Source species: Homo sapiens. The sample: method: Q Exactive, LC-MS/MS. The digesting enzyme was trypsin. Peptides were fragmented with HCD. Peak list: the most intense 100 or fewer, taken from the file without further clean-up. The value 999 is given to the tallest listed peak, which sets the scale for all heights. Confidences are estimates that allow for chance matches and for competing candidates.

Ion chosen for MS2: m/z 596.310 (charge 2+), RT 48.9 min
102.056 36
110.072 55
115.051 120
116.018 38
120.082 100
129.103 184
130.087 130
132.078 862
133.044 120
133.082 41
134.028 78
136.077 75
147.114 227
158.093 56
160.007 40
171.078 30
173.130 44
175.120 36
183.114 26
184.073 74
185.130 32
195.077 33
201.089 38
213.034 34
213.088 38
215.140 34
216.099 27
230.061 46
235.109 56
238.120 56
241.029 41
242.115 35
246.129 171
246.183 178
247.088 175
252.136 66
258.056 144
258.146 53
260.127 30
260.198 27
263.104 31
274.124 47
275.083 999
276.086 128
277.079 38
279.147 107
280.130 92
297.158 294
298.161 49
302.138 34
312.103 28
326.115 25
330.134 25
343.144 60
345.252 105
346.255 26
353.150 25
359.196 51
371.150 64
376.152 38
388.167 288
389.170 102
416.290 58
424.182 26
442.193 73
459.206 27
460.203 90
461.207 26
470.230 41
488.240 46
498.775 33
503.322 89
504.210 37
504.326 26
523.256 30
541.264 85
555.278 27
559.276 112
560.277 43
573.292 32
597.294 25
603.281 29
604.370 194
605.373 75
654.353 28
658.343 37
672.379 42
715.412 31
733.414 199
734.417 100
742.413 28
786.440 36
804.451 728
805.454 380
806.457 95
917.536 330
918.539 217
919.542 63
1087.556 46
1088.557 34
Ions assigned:
- 147.114: y1 +K
- 246.183: y2 +V
- 345.252: y3 +V
- 416.290: y4 +A
- 503.322: y5 +S
- 604.370: y6 +T
- 733.414: y7 +Q[Deamidated]
- 804.451: y8 +A
- 917.536: y9 +I
- 275.083: b2 +NC[Carbamidomethyl]
- 388.167: b3 +I
- 459.206: b4 +A
- 129.103: y1-18
- 130.087: y1-17
- 786.440: y8-18
- 258.056: b2-17
- 247.088: a2
- 185.130: int IA
- 201.089: int AQ[Deamidated]
- 242.115: int TSA-18
- 246.129: int C[Carbamidomethyl]I-28
- 258.146: int SAV
- 260.127: int TSA
- 274.124: int C[Carbamidomethyl]I
- 302.138: int AQ[Deamidated]T
- 359.196: int TSAV
- 389.170: int AQ[Deamidated]TS
- 133.044: immonium C(cam)
- 276.086: b2 M+1
- 346.255: y3 M+1
- 504.326: y5 M+1
- 605.373: y6 M+1
- 734.417: y7 M+1
- 805.454: y8 M+1
- 806.457: y8 M+2
- 918.539: y9 M+1
- 919.542: y9 M+2
Possible identities:
- NC[Carbamidomethyl]IAQ[Deamidated]TSAVVK, 0.99
Mods: carbamidomethylation on C2 and deamidation on Q5
Elemental formula: C49H86N14O18S
Intensity explained: 59%
Backbone bonds with an ion: 9 of 10
Species: Homo sapiens
Precursor neutral mass: 1190.605 Da
Order taken from the database: N1-C2